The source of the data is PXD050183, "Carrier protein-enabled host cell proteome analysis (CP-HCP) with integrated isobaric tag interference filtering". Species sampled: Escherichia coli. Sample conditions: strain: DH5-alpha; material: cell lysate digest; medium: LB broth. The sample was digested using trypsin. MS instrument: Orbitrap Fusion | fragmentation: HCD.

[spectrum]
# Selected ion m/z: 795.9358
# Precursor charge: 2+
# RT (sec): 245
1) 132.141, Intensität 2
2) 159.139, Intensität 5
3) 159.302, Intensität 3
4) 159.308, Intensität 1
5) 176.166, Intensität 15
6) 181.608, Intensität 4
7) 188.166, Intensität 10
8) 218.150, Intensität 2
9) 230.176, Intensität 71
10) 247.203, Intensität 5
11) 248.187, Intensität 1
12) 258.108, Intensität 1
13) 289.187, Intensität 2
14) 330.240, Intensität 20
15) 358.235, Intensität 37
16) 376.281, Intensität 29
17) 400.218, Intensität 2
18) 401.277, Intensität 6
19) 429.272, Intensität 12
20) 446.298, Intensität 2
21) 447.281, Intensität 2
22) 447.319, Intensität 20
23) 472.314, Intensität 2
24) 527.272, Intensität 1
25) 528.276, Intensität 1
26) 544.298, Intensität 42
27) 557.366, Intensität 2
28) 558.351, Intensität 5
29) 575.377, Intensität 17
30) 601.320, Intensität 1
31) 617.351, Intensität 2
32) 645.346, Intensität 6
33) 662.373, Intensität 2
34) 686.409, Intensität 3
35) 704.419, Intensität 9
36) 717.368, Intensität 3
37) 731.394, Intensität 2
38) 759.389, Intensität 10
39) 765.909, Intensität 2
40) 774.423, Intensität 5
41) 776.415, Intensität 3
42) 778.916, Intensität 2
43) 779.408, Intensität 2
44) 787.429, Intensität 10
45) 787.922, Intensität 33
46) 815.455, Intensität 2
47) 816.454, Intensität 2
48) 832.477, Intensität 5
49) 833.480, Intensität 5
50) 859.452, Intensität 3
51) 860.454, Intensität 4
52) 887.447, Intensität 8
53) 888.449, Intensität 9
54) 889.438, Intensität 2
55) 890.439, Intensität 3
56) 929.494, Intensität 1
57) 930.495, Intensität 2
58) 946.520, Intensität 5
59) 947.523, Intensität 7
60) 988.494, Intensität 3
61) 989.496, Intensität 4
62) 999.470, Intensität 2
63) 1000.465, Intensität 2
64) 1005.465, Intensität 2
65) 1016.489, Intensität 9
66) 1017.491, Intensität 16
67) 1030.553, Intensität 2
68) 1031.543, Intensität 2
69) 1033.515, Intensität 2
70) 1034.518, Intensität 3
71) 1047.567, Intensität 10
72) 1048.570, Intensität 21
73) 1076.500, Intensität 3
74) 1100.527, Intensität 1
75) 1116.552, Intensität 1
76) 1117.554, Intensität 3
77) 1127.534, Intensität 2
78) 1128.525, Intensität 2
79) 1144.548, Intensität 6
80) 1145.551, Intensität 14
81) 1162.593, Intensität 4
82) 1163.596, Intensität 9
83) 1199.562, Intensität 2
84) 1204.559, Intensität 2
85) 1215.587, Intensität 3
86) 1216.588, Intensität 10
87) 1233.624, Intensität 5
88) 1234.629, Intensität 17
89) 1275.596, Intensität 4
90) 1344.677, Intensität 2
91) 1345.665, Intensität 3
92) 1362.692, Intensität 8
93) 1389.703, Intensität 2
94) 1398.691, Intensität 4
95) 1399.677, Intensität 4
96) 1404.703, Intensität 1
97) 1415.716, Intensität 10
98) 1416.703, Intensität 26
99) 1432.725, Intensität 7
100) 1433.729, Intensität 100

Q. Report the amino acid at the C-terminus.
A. Lysine (K)

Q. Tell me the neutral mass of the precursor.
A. 1589.857 Da, i.e. (m/z − 1.00728) × 2.

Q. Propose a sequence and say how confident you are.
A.
1. (tmt)-QADTNQEQAK(tmt) (0.99)

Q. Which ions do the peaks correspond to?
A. 330.24 a(1); 358.24 b(1); 376.28 y(1); 401.28 a(2); 429.27 b(2); 447.32 y(2); 527.27 b(3)-NH3; 544.30 b(3); 557.37 y(3)-H2O; 558.35 y(3)-NH3; 575.38 y(3); 617.35 a(4); 645.35 b(4); 686.41 y(4)-H2O; 704.42 y(4); 731.39 a(5); 759.39 b(5); 787.43 p-NH3^2; 815.46 y(5)-NH3; 816.45 y(5)-NH3 iso1; 832.48 y(5); 859.45 a(6); 887.45 b(6); 929.49 y(6)-NH3; 946.52 y(6); 988.49 a(7); 999.47 b(7)-NH3; 1016.49 b(7); 1030.55 y(7)-NH3; 1047.57 y(7); 1116.55 a(8); 1127.53 b(8)-NH3; 1144.55 b(8); 1162.59 y(8); 1215.59 b(9); 1216.59 y(9)-NH3; 1233.62 y(9)

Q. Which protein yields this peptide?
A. Sec-independent protein translocase protein TatA (tatA, P69430), residues 68 to 77.

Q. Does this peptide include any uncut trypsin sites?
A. None.

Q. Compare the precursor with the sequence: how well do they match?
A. From the calculated m/z, 795.9280, an error of +9.8 ppm follows.